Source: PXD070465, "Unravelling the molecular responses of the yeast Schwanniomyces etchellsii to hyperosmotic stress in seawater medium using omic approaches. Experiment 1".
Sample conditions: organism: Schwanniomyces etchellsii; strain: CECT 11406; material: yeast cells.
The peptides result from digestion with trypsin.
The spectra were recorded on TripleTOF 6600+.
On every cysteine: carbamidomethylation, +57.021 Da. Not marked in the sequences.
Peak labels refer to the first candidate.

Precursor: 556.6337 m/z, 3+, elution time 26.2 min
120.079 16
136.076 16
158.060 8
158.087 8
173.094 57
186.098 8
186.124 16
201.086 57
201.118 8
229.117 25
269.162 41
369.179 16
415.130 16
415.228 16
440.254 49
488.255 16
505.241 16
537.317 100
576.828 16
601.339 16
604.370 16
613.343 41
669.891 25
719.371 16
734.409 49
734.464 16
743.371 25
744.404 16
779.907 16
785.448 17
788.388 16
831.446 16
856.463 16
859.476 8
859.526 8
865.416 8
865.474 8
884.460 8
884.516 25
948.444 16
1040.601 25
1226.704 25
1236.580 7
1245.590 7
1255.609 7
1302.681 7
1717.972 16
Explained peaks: y(7)+ 856.463; y(9)+ 1040.601; y(11)++ 613.343; y(12)++ 669.891; y(13)++ 734.409; b(2)+ 201.086; a(2)+ 173.094; Imm-F 120.079
Ranked matches:
1) AEEIGQALLNHGFIR - 0.90
Elemental formula: C74H118N22O22
Matched intensity: 29%
Bond coverage: 5 of 14
Neutral mass: 1666.879 Da